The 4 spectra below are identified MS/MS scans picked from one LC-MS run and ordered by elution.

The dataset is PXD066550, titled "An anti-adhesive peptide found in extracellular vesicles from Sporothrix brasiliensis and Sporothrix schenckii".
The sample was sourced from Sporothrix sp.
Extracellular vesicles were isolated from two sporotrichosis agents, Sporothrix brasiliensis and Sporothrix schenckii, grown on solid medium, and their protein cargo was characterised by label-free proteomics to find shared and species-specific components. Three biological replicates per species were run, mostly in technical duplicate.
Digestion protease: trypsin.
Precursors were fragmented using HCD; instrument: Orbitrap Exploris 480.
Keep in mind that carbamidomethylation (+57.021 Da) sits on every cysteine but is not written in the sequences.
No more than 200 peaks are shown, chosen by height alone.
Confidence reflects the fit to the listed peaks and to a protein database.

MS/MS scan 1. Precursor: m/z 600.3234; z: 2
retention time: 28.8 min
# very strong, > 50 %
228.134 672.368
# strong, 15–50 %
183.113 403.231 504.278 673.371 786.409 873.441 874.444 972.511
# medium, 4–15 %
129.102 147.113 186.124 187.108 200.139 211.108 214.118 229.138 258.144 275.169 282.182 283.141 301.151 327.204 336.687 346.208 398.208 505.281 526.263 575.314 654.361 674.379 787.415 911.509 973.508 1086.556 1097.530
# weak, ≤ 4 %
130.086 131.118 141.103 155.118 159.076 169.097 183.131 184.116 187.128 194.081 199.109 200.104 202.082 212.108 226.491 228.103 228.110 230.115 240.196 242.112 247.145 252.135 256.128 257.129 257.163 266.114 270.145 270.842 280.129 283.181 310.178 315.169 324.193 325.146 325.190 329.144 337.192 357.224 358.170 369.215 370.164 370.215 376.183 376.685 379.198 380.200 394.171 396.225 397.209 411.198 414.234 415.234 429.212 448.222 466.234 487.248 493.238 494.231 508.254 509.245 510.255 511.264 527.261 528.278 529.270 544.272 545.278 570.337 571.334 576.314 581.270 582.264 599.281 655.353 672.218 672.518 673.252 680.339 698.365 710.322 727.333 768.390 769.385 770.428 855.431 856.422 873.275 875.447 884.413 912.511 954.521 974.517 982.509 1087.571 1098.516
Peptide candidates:
- LNVSNPATGAQK (99%)
Modified residues: none; Molecular formula: C50H86N16O18; Protein match: 40S ribosomal protein S6 (RPS6, A0ABP0B6W6)
Interpreted peaks:
228.134,b2
672.368,y7
873.441,y9
972.511,y10
673.371,y7 isotope
786.409,y8
874.444,y9 isotope
504.278,y5
403.231,y4
211.108,b2-17
186.124,internal NV-28
327.204,b3
200.139,a2
229.138,b2 isotope
973.508,y10 isotope
214.118,internal NV
526.263,internal PATGAQ
147.113,y1
575.314,y6
787.415,y8 isotope
129.102,y1-18
275.169,y2
336.687,y7^2
674.379,y7 2nd isotope
301.151,internal NVS
283.141,internal NPA
258.144,y2-17
346.208,y3
654.361,y7-18
1086.556,y11
505.281,y5 isotope
187.108,internal VS
257.163,y2-18
397.209,b4-17
141.103,internal PA-28
855.431,y9-18
270.145,internal PAT
875.447,y9 2nd isotope
396.225,b4-18
169.097,internal PA
856.422,y9-17
414.234,b4
202.082,internal SN
358.170,internal TGAQ
252.135,internal PAT-18
130.086,y1-17
974.517,y10 2nd isotope
310.178,b3-17
187.128,internal NV-28 isotope
200.104,internal AQ
487.248,y5-17
528.278,b5
576.314,y6 isotope
159.076,internal TG
230.115,internal ATG
337.192,y7^2 isotope

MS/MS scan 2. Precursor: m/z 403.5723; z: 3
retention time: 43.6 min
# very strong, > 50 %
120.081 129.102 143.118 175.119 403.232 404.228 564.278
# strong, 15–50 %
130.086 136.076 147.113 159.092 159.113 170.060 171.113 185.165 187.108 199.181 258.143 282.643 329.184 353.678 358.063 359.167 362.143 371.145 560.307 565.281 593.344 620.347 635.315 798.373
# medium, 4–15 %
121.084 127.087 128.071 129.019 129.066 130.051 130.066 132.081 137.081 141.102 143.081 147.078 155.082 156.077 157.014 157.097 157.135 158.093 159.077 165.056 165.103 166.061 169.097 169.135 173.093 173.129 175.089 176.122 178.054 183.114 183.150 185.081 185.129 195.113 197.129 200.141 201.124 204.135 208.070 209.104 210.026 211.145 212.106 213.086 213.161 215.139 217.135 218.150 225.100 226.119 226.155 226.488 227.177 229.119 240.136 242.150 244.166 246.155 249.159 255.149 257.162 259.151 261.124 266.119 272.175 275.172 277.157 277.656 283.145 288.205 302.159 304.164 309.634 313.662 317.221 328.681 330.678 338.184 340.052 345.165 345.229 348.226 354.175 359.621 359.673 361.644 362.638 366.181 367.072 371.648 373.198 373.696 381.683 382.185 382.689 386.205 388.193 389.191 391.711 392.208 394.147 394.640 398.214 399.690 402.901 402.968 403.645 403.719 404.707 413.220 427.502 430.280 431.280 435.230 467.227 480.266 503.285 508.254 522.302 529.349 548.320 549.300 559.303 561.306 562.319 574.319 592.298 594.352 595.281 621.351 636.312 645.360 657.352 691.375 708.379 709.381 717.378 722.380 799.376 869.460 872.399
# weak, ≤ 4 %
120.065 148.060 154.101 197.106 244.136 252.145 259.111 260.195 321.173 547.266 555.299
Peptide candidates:
- LLLSHAALDQK (90%)
Modified residues: none; Molecular formula: C54H93N15O16
Interpreted peaks:
129.102,y1-18
199.181,a2
147.113,y1
130.086,y1-17
258.143,y2-17
435.230,y8^2
257.162,y2-18
227.177,b2
645.360,y6
275.172,y2
503.285,y4
391.711,y7^2
574.319,y5
548.320,y10^2
869.460,y8
252.145,y4^2

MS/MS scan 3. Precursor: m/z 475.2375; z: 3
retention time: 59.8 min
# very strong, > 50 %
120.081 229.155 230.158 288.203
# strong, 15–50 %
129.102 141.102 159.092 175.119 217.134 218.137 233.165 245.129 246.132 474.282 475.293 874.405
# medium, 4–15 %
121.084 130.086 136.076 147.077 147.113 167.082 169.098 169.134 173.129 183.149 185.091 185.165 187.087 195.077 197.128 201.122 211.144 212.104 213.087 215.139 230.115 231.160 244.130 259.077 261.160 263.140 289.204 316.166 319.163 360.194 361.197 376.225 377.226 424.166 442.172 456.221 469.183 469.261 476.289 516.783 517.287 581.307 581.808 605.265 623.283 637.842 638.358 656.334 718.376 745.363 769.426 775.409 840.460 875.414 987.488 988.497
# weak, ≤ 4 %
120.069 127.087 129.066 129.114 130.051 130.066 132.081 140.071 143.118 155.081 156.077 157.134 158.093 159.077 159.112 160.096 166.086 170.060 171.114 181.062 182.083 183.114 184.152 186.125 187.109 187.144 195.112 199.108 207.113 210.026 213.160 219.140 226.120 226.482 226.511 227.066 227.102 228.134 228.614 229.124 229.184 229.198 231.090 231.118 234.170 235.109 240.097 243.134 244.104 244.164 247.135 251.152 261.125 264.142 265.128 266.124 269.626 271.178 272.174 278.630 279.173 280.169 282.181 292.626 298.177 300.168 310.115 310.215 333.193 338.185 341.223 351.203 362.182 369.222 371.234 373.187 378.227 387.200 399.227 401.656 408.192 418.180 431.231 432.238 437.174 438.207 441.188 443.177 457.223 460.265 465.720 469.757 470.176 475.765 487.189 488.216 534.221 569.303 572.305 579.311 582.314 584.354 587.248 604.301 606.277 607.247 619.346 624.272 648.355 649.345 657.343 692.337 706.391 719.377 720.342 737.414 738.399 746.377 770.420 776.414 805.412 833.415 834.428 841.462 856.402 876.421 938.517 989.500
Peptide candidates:
- QDGWPALSIHGDK (90%)
Modified residues: none; Molecular formula: C63H94N18O20
Interpreted peaks:
129.102,y1-18
159.092,immonium W
656.334,y6
244.130,y2-18
147.113,y1
769.426,y7
456.221,y4
130.086,y1-17
469.261,y9^2
840.460,y8
319.163,y3
469.183,b4-18
841.462,y8 isotope
470.176,b4-17
657.343,y6 isotope
457.223,y4 isotope
160.096,immonium W isotope
438.207,y4-18
569.303,y5
228.614,y4^2
227.066,b2-17
487.189,b4

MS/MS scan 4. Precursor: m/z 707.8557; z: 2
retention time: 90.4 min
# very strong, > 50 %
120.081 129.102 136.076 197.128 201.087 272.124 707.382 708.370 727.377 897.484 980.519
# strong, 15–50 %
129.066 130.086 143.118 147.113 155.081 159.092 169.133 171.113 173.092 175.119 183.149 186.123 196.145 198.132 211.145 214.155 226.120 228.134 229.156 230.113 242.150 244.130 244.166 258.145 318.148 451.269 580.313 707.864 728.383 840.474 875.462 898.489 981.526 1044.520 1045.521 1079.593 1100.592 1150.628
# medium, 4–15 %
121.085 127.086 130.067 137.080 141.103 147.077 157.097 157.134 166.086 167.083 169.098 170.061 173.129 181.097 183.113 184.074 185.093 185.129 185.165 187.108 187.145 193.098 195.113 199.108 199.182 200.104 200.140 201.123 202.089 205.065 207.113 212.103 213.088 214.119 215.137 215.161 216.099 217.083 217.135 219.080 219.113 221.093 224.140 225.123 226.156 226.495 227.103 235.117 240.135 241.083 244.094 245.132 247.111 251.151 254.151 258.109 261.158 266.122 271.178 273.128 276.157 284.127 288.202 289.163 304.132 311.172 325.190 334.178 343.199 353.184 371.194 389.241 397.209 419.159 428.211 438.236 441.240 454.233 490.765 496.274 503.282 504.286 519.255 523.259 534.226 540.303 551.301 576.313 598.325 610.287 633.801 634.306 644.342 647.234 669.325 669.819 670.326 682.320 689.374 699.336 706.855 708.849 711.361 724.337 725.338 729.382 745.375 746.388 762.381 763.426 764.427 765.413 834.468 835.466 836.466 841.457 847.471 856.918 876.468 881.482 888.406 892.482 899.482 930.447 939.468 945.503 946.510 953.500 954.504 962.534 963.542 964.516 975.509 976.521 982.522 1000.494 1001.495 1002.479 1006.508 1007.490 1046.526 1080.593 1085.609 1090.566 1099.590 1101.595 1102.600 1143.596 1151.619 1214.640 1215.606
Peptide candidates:
- AEAVM[Oxidation]GLFEYIR (99%)
Modified residues: oxidation on M5; Molecular formula: C64H99N15O19S
Interpreted peaks:
897.484,y7
201.087,b2
272.124,b3
120.081,immonium F
136.076,immonium Y
980.519,y8-64
727.377,y5
175.119,y1
898.489,y7 isotope
1044.520,y8
173.092,a2
981.526,y8-64 isotope
1045.521,y8 isotope
244.130,a3
728.383,y5 isotope
451.269,y3
1079.593,y9-64
580.313,y4
1150.628,y10-64
840.474,y6
318.148,internal AVM[Oxidation]
343.199,a4
1080.593,y9-64 isotope
729.382,y5 2nd isotope
353.184,b4-18
1214.640,y10
982.522,y8-64 2nd isotope
273.128,b3 isotope
137.080,immonium Y isotope
1046.526,y8 2nd isotope
371.194,b4
1143.596,y9
454.233,b5-64
288.202,y2
202.089,b2 isotope
121.085,immonium F isotope
304.132,internal VM[Oxidation]G
271.178,y2-17
245.132,a3 isotope
699.336,parent-17^2
Probable second peptide in the scan: QIQEENYLHQAFLNLEK, 3+, precursor 706.36. Ions: y1 147.113, b2 242.150, y2 276.157, y3 389.241, y4 503.282, y8 962.534, y9 1099.590